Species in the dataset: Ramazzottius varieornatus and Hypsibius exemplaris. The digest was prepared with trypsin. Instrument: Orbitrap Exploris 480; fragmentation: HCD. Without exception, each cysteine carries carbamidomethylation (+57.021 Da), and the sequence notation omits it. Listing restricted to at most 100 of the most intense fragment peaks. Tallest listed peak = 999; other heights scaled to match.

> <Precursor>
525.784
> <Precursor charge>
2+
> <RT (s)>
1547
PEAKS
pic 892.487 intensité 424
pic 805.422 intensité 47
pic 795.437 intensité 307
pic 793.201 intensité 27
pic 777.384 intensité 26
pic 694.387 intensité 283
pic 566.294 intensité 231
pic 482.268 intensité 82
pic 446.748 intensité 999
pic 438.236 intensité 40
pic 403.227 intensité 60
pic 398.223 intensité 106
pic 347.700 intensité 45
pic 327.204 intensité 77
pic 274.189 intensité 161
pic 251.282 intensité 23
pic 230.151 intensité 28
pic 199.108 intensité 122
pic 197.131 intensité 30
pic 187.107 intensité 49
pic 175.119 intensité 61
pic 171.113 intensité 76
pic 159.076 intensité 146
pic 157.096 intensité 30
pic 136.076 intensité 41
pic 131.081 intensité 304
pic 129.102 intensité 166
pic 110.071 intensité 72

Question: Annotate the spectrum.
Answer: 175.119 y1; 274.189 y2; 403.227 y3; 566.294 y4; 694.387 y5; 347.700 y5 2+; 795.437 y6; 398.223 y6 2+; 892.487 y7; 446.748 y7 2+; 482.268 y8 2+; 159.076 b2; 777.384 b7; 438.236 y7-NH3 2+; 131.081 a2; 171.113 internal PT-CO; 199.108 internal PT; 230.151 internal TK; 327.204 internal PTK; 136.076 imm Y

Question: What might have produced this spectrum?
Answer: SAPTKYEVR (99%)

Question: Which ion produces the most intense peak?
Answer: m/z 446.748 = y7 2+; the last 7 residues (PTKYEVR), charge 2+.